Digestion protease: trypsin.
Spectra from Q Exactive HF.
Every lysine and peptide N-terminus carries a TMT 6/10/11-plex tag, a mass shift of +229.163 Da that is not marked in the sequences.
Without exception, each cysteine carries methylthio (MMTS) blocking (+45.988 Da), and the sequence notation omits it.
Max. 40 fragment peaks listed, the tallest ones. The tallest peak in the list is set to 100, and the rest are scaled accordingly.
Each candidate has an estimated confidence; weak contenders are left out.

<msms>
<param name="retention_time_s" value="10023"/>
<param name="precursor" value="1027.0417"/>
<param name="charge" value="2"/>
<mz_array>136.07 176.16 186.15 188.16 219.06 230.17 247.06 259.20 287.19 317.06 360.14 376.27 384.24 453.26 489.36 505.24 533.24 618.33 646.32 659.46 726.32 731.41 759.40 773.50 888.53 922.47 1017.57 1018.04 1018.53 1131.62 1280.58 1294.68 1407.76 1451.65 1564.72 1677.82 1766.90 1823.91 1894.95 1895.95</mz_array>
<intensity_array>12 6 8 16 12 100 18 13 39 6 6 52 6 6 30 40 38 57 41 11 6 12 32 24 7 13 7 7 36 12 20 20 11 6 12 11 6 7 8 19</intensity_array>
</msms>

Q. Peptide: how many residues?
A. Peptide length = 14 residues.

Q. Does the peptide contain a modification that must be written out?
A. Modifications to report: none.

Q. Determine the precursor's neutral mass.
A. Evaluating 2 × (m/z − 1.00728) gives 2052.069 Da.

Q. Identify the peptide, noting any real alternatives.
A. GPCIIYNEDNGIIK
How sure: very high
Other possibilities: none close

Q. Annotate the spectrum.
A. 376.27 [y1]; 489.36 [y2]; 659.46 [y4]; 773.50 [y5]; 888.53 [y6]; 1017.57 [y7]; 1131.62 [y8]; 1294.68 [y9]; 1407.76 [y10]; 1766.90 [y13]; 287.19 [b1]; 384.24 [b2]; 533.24 [b3]; 646.32 [b4]; 759.40 [b5]; 922.47 [b6]; 1280.58 [b9]; 1451.65 [b11]; 1564.72 [b12]; 259.20 [a1]; 505.24 [a3]; 618.33 [a4]; 731.41 [a5]; 1018.04 [precursor-H2O++]; 1018.53 [precursor-NH3++]; 219.06 [PC-CO internal]; 247.06 [PC internal]; 360.14 [PCI internal]; 136.07 [Y immonium]; 230.17 [intact tag]